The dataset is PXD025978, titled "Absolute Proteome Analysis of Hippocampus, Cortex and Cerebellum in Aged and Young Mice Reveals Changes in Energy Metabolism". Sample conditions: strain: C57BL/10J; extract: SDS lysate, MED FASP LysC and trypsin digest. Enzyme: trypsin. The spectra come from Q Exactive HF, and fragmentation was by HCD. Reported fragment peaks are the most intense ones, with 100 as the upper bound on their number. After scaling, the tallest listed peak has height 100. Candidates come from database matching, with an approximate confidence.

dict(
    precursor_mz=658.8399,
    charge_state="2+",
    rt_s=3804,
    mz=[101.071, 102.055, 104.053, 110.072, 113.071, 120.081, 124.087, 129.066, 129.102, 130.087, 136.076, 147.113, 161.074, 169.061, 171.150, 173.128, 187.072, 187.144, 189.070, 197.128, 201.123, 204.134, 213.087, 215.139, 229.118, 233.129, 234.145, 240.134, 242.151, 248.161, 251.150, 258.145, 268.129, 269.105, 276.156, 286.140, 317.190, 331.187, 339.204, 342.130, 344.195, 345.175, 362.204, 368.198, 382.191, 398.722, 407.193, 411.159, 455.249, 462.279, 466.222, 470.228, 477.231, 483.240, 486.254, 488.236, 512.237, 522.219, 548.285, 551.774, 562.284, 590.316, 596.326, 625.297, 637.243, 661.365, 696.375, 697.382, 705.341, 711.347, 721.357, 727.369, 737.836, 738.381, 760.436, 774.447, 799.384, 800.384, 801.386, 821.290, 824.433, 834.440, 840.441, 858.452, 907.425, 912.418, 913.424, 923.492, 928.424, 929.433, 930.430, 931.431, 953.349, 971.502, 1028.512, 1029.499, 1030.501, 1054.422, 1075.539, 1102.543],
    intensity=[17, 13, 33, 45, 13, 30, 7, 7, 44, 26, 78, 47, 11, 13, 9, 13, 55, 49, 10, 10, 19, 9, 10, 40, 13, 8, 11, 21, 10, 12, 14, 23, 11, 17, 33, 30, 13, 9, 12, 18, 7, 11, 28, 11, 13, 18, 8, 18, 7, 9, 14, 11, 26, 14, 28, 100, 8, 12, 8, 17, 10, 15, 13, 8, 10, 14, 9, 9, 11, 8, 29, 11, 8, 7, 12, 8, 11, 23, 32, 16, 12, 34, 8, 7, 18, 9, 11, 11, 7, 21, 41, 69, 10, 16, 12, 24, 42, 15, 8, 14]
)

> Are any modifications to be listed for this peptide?
Yes, specifically deamidation on N8.

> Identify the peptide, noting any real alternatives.
TIMHLMIN(+0.98)NTK
Reliability: 0.99

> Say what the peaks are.
a2: 187.14
y1: 147.11
imm(H): 110.07
y1-H2O: 129.10
b2: 215.14
y7: 834.44
imm(M): 104.05
y6: 721.36
y8 2+: 486.25
y3: 362.20
y4: 477.23
y1-NH3: 130.09
y9 2+: 551.77
y8: 971.50
y5: 590.32
y9: 1102.54
b4: 483.24
b5: 596.33
IMH internal: 382.19
y2: 248.16
y3-NH3: 345.18
b6: 727.37
b2-H2O: 197.13
b7: 840.44
y3-H2O: 344.20

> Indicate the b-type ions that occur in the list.
b2, b4, b5, b6 and b7.

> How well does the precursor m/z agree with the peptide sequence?
Against the calculated m/z of 658.8387, the error is +1.8 ppm.

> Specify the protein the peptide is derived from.
Dynamin-1 (Dnm1, P39053), residues 684 to 694 (not unique: other genes encoding it, 1).

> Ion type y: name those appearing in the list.
y1, y2, y3, y4, y5, y6, y7, y8 and y9.